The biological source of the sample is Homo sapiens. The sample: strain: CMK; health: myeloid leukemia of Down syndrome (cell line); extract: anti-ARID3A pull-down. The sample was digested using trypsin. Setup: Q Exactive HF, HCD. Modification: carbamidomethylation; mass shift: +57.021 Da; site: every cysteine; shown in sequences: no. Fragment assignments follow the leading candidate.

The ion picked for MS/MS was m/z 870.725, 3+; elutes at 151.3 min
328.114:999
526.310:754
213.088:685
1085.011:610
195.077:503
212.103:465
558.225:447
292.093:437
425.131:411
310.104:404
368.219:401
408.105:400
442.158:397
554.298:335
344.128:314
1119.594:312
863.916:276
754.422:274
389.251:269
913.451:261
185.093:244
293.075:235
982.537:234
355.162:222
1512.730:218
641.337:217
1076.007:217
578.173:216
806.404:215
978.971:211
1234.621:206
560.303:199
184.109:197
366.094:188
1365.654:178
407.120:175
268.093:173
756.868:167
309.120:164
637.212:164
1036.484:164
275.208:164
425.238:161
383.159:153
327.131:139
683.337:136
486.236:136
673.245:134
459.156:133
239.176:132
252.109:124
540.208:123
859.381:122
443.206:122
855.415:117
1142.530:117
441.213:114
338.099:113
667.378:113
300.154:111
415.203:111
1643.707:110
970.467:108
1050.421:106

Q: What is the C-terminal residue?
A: K, lysine.

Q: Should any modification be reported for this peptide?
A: No, none.

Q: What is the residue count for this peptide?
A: Length: 22 residues.

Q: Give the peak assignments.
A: 275.21 [y2], 389.25 [y3], 526.31 [y4], 641.34 [y5], 754.42 [y6], 982.54 [y8], 1119.59 [y9], 560.30 [y9 2+], 1234.62 [y10], 1365.65 [y11], 683.34 [y11 2+], 1512.73 [y12], 756.87 [y12 2+], 806.40 [y13 2+], 863.92 [y14 2+], 913.45 [y15 2+], 978.97 [y16 2+], 1036.48 [y17 2+], 1085.01 [y18 2+], 1142.53 [y19 2+], 212.10 [b2], 327.13 [b3], 442.16 [b4], 1076.01 [y18-H2O 2+], 195.08 [b2-NH3], 309.12 [b3-H2O], 310.10 [b3-NH3], 425.13 [b4-NH3], 637.21 [b6-NH3], 184.11 [a2], 185.09 [internal PD-CO], 213.09 [internal PD], 252.11 [internal HN], 328.11 [internal PDD], 344.13 [internal PDM], 459.16 [internal DPDM], 558.23 [internal PDMVD]

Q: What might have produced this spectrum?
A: NPDDPDMVDVFMDHLDIDHNKK
Est. probability: 0.99

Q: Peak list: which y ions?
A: y2, y3, y4, y5, y6, y8, y9, y10, y11, y12, y13, y14, y15, y16, y17, y18 and y19.

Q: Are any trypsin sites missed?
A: 1, located after K21.

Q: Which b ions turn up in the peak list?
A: b2, b3 and b4.

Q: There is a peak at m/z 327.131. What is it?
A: m/z 327.131 is assigned as b3, that is, the first 3 residues (NPD), charge 1+.